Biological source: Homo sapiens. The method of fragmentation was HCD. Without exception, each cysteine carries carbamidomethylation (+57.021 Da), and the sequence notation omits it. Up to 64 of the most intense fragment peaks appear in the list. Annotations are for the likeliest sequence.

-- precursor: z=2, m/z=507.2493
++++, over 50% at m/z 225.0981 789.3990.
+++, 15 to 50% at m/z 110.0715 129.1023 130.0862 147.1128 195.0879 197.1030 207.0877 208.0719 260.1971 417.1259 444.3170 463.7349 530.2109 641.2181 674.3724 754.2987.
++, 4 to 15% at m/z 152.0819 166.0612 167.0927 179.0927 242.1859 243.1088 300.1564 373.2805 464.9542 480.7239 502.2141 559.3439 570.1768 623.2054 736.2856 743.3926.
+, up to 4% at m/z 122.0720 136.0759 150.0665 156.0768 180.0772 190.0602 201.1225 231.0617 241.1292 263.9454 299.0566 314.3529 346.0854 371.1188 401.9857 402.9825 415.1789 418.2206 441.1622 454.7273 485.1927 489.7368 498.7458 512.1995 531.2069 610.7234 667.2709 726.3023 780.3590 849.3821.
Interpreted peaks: {"y1": 147.1128, "y2": 260.1971, "y3": 373.2805, "y4": 444.3170, "y5": 559.3439, "y6": 674.3724, "y7": 789.3990, "y8 2+": 463.7349, "b2": 225.0981, "b5": 570.1768, "b6": 641.2181, "b7": 754.2987, "y1-H2O": 129.1023, "y1-NH3": 130.0862, "y2-H2O": 242.1859, "y8-H2O 2+": 454.7273, "b2-H2O": 207.0877, "b6-H2O": 623.2054, "b7-H2O": 736.2856, "b8-H2O": 849.3821, "a2": 197.1030, "a7": 726.3023, "int(N(+0.98)D)": 231.0617, "int(DAL)": 300.1564, "int(N(+0.98)DD)": 346.0854, "int(DDAL)": 415.1789, "int(N(+0.98)DDA)": 417.1259, "immonium H": 110.0715}
Best candidate: SHN(+0.98)DDALLK
Confidence: 99%
Chemical formula: C42H68N12O17
Calculated monoisotopic mass: 1012.4825 Da
Error: +1.5 ppm
Backbone bonds with an ion: 8 of 8
Measured neutral mass: 1012.484 Da
Residues whose order the peaks leave open: none